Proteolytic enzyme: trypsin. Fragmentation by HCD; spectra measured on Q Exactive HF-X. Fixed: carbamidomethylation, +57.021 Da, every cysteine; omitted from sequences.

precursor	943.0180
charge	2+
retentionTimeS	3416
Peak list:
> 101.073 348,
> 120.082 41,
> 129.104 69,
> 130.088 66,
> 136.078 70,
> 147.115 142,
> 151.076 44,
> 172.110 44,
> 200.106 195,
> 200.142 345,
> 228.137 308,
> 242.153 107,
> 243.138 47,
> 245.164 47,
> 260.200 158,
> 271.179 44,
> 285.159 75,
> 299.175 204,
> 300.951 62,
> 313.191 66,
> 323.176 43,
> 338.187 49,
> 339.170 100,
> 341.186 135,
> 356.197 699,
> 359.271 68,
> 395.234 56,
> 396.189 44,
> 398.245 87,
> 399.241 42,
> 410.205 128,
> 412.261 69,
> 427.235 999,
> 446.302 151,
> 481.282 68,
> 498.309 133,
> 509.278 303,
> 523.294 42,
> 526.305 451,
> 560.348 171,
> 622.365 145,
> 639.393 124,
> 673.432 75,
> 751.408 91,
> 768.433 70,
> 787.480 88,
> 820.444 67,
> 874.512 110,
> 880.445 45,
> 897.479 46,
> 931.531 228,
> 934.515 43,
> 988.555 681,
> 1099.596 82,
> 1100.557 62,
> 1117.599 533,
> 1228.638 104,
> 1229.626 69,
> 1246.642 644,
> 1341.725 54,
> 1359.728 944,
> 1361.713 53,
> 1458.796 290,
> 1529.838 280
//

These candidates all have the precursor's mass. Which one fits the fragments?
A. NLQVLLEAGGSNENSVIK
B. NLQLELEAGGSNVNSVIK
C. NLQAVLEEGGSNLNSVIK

C fits best. b and y ions matched in the spectrum: 8 for A, 9 for B and 22 for C.

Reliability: 0.99
Peak identities: b4 at 427.235, y13 at 1359.728, b3 at 356.197, y10 at 988.555, y12 at 1246.642, y11 at 1117.599, b5 at 526.305, imm(Q) at 101.073, a2 at 200.142, b2 at 228.137, b5-NH3 at 509.278, y14 at 1458.796, y15 at 1529.838, y9 at 931.531, int QAV at 299.175, int QA at 200.106, y5 at 560.348, y2 at 260.200, y4 at 446.302, b6-NH3 at 622.365, y1 at 147.115, a5 at 498.309, b4-NH3 at 410.205, b6 at 639.393, y8 at 874.512, int LQ at 242.153, y12-H2O at 1228.638, b3-NH3 at 339.170, b7-NH3 at 751.408, y7 at 787.480, y11-H2O at 1099.596, y6 at 673.432, b7 at 768.433, y1-H2O at 129.104, int LQAV at 412.261, y12-NH3 at 1229.626, y3 at 359.271, y16-H2O++ at 820.444, int LQA at 313.191, y1-NH3 at 130.088, y13-H2O at 1341.725, b3-H2O at 338.187, int LE at 243.138, b8 at 897.479, b8-NH3 at 880.445, int QA-CO at 172.110, a4 at 399.241